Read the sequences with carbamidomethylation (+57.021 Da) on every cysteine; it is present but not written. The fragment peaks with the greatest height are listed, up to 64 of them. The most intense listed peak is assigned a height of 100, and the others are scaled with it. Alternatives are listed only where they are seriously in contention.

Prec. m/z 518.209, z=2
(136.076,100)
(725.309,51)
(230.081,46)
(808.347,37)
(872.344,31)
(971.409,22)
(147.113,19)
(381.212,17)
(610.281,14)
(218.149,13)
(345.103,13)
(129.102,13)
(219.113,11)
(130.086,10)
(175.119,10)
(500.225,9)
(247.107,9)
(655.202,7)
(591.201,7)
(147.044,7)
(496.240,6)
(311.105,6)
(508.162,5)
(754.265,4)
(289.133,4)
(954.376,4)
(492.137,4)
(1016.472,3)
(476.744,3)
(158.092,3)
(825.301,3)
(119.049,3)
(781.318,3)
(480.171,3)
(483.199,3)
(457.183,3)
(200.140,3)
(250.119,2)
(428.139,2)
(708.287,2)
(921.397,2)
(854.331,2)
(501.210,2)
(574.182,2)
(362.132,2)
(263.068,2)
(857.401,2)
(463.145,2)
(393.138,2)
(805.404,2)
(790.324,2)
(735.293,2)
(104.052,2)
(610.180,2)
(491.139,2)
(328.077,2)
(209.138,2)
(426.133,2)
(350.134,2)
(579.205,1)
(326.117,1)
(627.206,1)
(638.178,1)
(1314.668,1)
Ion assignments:
Imm-M: 104.052
y1-H2O: 129.102
y1-NH3: 130.086
Imm-Y: 136.076
y1: 147.113
y2-H2O: 200.140
y2: 218.149
b2-CH4SO: 247.107
internal M(+15.99)D: 263.068
b2: 311.105
internal DND: 345.103
internal DYA: 350.134
b3-CH4SO: 362.132
y3: 381.212
internal NDY: 393.138
b3: 426.133
internal M(+15.99)DND: 492.137
y4: 496.240
b5-CH4SO: 591.201
y5: 610.281
a5: 627.206
b5-NH3: 638.178
b5: 655.202
y6-NH3: 708.287
y6: 725.309
b6-CH4SO: 754.265
y7-CH4SO: 808.347
b7-CH4SO: 825.301
y7-H2O: 854.331
y7: 872.344
Likeliest peptide: YM(+15.99)DNDYAK (confident)
Molecular formula: C44H62N10O17S
Backbone bonds with an ion: 7 of 7
Neutral mass: 1034.403 Da
Residues the ladder does not order: none

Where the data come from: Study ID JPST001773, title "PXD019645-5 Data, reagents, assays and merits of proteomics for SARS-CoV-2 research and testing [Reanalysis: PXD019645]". Enzyme used for proteolysis: trypsin. The instrument was Orbitrap Fusion Lumos.